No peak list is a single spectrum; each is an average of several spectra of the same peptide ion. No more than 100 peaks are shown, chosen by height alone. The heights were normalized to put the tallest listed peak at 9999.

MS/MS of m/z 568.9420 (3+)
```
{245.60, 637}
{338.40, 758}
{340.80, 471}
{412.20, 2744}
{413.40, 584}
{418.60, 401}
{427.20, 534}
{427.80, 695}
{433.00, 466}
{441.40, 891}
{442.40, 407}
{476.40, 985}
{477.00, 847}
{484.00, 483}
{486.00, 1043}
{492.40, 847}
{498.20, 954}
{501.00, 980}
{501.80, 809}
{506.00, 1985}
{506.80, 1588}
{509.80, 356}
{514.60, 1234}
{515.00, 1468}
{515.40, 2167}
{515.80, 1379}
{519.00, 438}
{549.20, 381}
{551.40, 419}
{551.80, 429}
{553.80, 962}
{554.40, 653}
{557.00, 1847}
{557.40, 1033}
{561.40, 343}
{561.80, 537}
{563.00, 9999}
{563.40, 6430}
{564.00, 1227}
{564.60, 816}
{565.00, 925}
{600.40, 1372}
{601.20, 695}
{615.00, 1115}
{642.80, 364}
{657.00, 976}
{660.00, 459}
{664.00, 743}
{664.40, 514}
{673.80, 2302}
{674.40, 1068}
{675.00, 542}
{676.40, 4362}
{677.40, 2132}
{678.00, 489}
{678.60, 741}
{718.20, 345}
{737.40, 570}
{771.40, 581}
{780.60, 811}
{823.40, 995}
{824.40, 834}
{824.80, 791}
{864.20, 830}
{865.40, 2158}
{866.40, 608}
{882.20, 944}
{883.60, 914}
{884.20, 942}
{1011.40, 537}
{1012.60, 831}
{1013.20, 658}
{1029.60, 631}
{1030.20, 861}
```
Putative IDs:
1. SGTIFDNFFISDDVK [99%]
PTMs: none
Backbone bonds with an ion: 6 of 14
Marked peaks: 476.40 (y4); 676.40 (y6); 823.40 (y7); 412.20 (y7^2); 486.00 (y8^2); 600.40 (y10^2); 673.80 (y11^2); 1029.60 (b9); 515.40 (b9^2); 677.40 (y6 M+1)

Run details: Organism of origin: Danio rerio. Ion dissociation was performed by CID. The fragment scans are low resolution (about ±0.5 m/z).